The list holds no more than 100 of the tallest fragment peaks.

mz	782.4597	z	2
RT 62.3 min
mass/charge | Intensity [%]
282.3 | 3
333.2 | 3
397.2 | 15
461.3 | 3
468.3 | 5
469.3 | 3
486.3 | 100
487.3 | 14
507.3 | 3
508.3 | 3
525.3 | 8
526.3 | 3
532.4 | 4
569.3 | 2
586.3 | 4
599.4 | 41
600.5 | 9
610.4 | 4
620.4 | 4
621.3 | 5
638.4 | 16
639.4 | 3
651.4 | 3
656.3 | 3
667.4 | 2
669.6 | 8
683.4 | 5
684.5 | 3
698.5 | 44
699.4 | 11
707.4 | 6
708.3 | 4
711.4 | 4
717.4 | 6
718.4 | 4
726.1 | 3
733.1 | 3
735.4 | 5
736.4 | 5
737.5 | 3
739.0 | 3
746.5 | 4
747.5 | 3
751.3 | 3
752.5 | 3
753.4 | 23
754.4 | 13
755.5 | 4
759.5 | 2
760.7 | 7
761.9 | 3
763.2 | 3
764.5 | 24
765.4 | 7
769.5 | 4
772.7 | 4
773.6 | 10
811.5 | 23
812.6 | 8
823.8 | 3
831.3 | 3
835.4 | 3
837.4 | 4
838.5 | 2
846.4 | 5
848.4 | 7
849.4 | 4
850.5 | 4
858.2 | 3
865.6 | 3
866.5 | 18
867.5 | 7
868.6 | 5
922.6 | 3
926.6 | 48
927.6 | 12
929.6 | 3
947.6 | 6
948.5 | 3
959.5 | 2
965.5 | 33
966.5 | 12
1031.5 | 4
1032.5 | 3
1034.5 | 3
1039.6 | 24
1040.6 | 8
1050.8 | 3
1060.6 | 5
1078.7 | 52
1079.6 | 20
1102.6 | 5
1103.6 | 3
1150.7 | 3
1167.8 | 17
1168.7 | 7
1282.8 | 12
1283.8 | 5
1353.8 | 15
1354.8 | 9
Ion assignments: 486.3 y4, 599.4 y5 +I, 698.5 y6 +V, 811.5 y7 +I, 926.6 y8 +D, 1039.6 y9 +L, 1167.8 y10 +Q, 1282.8 y11 +D, 1353.8 y12 +A, 282.3 b3 +PLA, 397.2 b4 +D, 525.3 b5 +Q, 638.4 b6 +L, 753.4 b7 +D, 866.5 b8 +I, 965.5 b9 +V, 1078.7 b10 +I, 468.3 y4-H2O, 1150.7 y10-NH3, 507.3 b5-H2O, 508.3 b5-NH3, 620.4 b6-H2O, 621.3 b6-NH3, 735.4 b7-H2O, 848.4 b8-H2O, 947.6 b9-H2O, 1060.6 b10-H2O, 610.4 a6, 773.6 p-H2O++, 487.3 y4 isotope, 526.3 b5 isotope, 600.5 y5 isotope, 639.4 b6 isotope, 699.4 y6 isotope, 754.4 b7 isotope, 812.6 y7 isotope, 867.5 b8 isotope, 927.6 y8 isotope, 966.5 b9 isotope, 1040.6 y9 isotope, 1079.6 b10 isotope, 1168.7 y10 isotope, 1283.8 y11 isotope, 1354.8 y12 isotope
Proposed sequence: PLADQLDIVIPTIR
Estimated confidence: very high, 99%
PTMs: none
Error: +1.1 ppm
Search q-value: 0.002
From protein: UDP-arabinopyranose mutase (EZY11, A2PZC2)
Taxon: Chlamydomonas reinhardtii
Measured neutral mass: 1562.905 Da
Specificity: one end was not made by the enzyme
Residues whose order the peaks leave open: P1-L2, P11-R14

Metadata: Material from Chlamydomonas reinhardtii was analysed. Experimental condition: run type: fraction series; material: whole cells; fraction: 50. The digesting enzyme was trypsin. Fragmentation type: CID. Low-resolution MS/MS; allow 0.5 m/z on fragment masses.